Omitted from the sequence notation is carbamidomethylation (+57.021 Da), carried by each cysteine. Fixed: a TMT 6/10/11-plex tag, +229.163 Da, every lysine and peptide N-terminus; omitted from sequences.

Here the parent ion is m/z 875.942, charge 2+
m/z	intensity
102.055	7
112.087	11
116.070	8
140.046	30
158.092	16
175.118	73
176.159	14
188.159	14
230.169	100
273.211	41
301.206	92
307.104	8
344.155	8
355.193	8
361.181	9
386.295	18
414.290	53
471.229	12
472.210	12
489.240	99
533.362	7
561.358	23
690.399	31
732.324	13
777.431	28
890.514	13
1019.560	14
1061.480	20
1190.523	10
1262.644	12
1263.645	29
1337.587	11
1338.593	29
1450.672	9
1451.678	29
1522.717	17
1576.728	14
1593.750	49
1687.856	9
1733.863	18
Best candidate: ALFESIEQDQGER
Reliability: firm
Modifications: only the fixed ones | Monoisotopic mass: 1749.8736 Da | Intensity explained: 73% | Bonds covered: 10 of 12 | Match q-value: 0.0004 | Taxon: Nematostella vectensis | Residues the ladder does not order: Q8-D9, G11-E12
Matched peaks: [(175.118, "y1 +R"), (361.181, "y3 +GE"), (489.240, "y4 +Q"), (732.324, "y6 +QD"), (1061.480, "y9 +SIE"), (1190.523, "y10 +E"), (1337.587, "y11 +F"), (1450.672, "y12 +L"), (301.206, "b1 +A"), (414.290, "b2 +L"), (561.358, "b3 +F"), (690.399, "b4 +E"), (777.431, "b5 +S"), (890.514, "b6 +I"), (1019.560, "b7 +E"), (1262.644, "b9 +QD"), (158.092, "y1-NH3"), (344.155, "y3-NH3"), (471.229, "y4-H2O"), (472.210, "y4-NH3"), (273.211, "a1"), (386.295, "a2"), (533.362, "a3"), (102.055, "immonium E"), (112.087, "immonium R-NH3"), (230.169, "cleaved tag")]

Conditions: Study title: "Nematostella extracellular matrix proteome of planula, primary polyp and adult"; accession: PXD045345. The sample was taken from Nematostella vectensis. Sample conditions: material: decellularized mesoglea (extracellular matrix). Protease: trypsin. Tandem mass spectra were obtained on Q Exactive.